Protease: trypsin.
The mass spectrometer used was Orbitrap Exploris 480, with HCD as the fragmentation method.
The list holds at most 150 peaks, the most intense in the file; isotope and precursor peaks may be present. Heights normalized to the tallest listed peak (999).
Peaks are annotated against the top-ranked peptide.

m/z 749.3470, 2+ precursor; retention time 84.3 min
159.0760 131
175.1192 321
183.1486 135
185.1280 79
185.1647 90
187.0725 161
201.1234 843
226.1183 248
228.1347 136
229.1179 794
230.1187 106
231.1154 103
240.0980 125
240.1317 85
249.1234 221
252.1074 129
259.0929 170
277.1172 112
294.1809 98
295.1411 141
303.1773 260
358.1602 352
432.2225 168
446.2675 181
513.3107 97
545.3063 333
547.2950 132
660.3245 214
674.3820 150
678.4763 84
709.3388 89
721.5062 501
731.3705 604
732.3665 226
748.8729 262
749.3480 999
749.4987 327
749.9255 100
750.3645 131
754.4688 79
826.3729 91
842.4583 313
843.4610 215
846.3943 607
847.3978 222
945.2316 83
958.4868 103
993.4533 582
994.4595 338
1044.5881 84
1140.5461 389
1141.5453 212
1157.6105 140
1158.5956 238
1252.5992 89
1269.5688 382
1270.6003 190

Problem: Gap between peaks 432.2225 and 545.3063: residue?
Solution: The gap is 113.0838, which matches leucine or isoleucine (L/I), residue mass 113.0841.

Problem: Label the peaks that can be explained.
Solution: y1 175.1192 | y2 303.1773 | y3 432.2225 | y4 545.3063 | y5 660.3245 | y6 731.3705 | y7 846.3943 | y8 993.4533 | y9 1140.5461 | y10 1269.5688 | b2 229.1179 | b3 358.1602 | a2 201.1234 | precursor++ 749.3480 | DA-CO internal 159.0760 | DA internal 187.0725 | EF-CO internal 249.1234 | EE internal 259.0929 | EF internal 277.1172 | FF internal 295.1411 | b2 M+1 230.1187 | y7 M+1 847.3978 | y8 M+1 994.4595 | y9 M+1 1141.5453

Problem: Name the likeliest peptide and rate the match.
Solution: VEEFFDADIEQR
Match probability: 0.99